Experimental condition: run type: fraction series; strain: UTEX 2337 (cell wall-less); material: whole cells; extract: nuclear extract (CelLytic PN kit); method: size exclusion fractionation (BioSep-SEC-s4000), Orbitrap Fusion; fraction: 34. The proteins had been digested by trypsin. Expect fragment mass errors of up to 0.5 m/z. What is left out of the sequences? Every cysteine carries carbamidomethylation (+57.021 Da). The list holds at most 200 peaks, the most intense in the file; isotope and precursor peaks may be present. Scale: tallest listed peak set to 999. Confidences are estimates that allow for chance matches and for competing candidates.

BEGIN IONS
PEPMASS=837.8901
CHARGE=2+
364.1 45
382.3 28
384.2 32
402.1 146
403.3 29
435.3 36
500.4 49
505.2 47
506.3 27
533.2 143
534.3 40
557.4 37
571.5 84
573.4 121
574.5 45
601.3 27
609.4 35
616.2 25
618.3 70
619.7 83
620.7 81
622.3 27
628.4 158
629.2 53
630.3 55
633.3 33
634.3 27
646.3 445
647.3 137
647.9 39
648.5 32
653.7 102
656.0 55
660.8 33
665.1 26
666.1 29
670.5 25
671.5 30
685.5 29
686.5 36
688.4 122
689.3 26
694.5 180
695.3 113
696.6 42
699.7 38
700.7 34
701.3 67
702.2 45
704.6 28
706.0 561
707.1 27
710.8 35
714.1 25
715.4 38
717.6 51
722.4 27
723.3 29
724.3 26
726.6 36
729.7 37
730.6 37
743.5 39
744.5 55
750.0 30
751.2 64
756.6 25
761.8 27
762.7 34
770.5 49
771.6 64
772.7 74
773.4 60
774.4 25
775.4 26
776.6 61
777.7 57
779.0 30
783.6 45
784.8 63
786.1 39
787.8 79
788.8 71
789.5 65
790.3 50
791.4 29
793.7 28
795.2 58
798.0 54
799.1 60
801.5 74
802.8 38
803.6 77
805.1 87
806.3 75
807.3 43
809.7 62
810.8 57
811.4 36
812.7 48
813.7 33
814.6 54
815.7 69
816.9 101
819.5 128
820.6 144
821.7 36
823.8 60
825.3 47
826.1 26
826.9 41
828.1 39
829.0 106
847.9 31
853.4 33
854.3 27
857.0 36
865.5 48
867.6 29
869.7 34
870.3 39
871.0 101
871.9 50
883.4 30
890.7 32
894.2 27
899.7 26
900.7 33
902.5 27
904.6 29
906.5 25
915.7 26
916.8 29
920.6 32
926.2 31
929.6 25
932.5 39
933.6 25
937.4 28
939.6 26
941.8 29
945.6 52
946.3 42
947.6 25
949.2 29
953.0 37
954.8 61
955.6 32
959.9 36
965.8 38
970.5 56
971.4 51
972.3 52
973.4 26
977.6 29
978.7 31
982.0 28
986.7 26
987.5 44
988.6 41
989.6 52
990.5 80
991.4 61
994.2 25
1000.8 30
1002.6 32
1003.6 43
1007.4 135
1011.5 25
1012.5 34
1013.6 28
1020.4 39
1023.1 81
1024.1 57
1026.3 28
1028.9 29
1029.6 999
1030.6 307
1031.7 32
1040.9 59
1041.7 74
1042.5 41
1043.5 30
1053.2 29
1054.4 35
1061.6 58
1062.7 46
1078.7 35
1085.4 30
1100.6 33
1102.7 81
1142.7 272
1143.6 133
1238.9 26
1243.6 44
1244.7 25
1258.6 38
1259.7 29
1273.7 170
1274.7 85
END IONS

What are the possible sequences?
TYHMLPEDDGVLER
Match confidence: very strong, 99%

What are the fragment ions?
573.4 -> y5; 688.4 -> y6; 932.5 -> y8; 1029.6 -> y9; 1142.7 -> y10; 1273.7 -> y11; 706.0 -> y12(2+); 402.1 -> b3; 533.2 -> b4; 646.3 -> b5; 743.5 -> b6; 987.5 -> b8; 1258.6 -> b11; 384.2 -> b3-18; 628.4 -> b5-18; 715.4 -> a6; 829.0 -> prec-18(2+); 403.3 -> b3+i; 534.3 -> b4+i; 574.5 -> y5+i; 629.2 -> b5-18+i; 647.3 -> b5+i; 689.3 -> y6+i; 933.6 -> y8+i; 1030.6 -> y9+i; 1143.6 -> y10+i; 1259.7 -> b11+i; 1274.7 -> y11+i